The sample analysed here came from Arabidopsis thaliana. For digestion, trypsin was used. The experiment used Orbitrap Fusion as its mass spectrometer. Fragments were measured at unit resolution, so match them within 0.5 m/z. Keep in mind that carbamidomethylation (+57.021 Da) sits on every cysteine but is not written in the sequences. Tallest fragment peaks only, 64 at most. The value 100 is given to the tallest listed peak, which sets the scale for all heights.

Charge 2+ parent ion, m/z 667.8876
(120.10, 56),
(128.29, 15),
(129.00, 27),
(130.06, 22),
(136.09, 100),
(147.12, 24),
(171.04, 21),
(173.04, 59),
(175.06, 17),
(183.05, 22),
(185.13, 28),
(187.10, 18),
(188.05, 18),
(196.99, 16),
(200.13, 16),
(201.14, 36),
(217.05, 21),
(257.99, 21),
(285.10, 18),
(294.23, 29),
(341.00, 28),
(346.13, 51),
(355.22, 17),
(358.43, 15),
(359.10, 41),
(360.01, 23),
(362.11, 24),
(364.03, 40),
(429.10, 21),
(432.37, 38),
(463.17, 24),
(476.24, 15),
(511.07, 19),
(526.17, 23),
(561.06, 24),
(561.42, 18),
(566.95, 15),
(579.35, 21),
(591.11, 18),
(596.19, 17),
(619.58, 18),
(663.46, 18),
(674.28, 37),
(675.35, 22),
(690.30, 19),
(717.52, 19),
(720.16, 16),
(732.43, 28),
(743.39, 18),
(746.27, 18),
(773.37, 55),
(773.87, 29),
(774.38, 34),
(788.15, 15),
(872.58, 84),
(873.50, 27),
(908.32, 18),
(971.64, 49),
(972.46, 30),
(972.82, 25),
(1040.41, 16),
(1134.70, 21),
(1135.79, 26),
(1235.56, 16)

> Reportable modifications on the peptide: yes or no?
Nope.

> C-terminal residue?
Arginine, written R.

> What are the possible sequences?
VTYVVVLEGLSR 99%

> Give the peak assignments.
imm. Y at 136.09 | a2 at 173.04 | y1 at 175.06 | b2-H2O at 183.05 | b2 at 201.14 | b3-H2O at 346.13 | b3 at 364.03 | y4 at 432.37 | b4 at 463.17 | y5 at 561.06 | y6 at 674.28 | y7 at 773.37 | y8 at 872.58 | y8 isotope at 873.50 | y9 at 971.64 | y9 isotope at 972.46 | y10 at 1134.70 | y11 at 1235.56